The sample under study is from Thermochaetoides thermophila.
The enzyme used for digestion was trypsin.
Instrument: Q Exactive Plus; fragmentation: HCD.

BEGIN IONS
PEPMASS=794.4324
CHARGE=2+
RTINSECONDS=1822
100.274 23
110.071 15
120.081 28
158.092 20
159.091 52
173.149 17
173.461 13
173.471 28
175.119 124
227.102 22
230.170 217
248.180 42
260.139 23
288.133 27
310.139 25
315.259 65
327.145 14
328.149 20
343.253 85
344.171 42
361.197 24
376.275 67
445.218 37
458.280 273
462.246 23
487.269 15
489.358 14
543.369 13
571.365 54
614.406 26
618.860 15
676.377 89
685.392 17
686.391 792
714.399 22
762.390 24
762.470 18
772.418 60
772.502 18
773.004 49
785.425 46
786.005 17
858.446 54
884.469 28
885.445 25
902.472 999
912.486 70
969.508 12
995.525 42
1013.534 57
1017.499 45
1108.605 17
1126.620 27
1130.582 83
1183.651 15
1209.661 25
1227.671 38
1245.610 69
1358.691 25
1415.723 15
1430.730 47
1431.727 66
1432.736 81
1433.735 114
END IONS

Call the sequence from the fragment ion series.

Precursor (2+) at m/z 794.4324: neutral mass 1586.850 Da.

Starting from water plus a proton (19.018), the y series reads from the C-terminus:
y1 175.119: +156.101 = R
y2 361.197: +186.078 = W
y3 462.246: +101.049 = T
y5 676.377: +214.131 = a gap that could be L/I + T
y7 902.472: +226.095 = a gap that could be E + P
y8 1017.499: +115.027 = D
y9 1130.582: +113.083 = L/I
y10 1245.610: +115.028 = D
Subtracting the last y ion from MH+: 342.25 = L/I with the terminal +229.16

Reading the b ions from the N-terminus, with a proton (1.007) as the start:
b1 343.253: +342.246 = L/I with the terminal +229.16
b2 458.280: +115.027 = D
b3 571.365: +113.085 = L/I
b4 686.391: +115.026 = D
b6 912.486: +226.095 = a gap that could be E + P
b7 1013.534: +101.048 = T
b8 1126.620: +113.086 = L/I
b9 1227.671: +101.051 = T
Remainder from the last b ion to MH+ minus water: 342.18 = a gap that could be R + W

Together the steps give (+229.16)-LDLD{226.095}TLTWR, with each open stretch written as its mass. Leu and Ile weigh the same, so both are written L.

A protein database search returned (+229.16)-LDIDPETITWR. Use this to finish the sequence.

226.095 Da is PE, whose residues add up to 226.095.
The peptide's calculated mass is 1586.851 Da.

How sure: 0.99
What each peak is: y1+ (175.12), y2+ (361.20), y3+ (462.25), y5+ (676.38), y7+ (902.47), y8+ (1017.50), y9+ (1130.58), y10+ (1245.61), b1+ (343.25), b2+ (458.28), b3+ (571.37), b4+ (686.39), b6+ (912.49), b7+ (1013.53), b8+ (1126.62), b9+ (1227.67), y1-NH3+ (158.09), y2-NH3+ (344.17), y3-NH3+ (445.22), y7-H2O+ (884.47), y7-NH3+ (885.45), b7-H2O+ (995.53), b8-H2O+ (1108.61), b9-H2O+ (1209.66), a1+ (315.26), a3+ (543.37), precursor-H2O++ (785.43), int PE (227.10), int TW-CO (260.14), int TW (288.13), int PET-H2O (310.14), int PET (328.15), imm(W) (159.09), whole tag (230.17)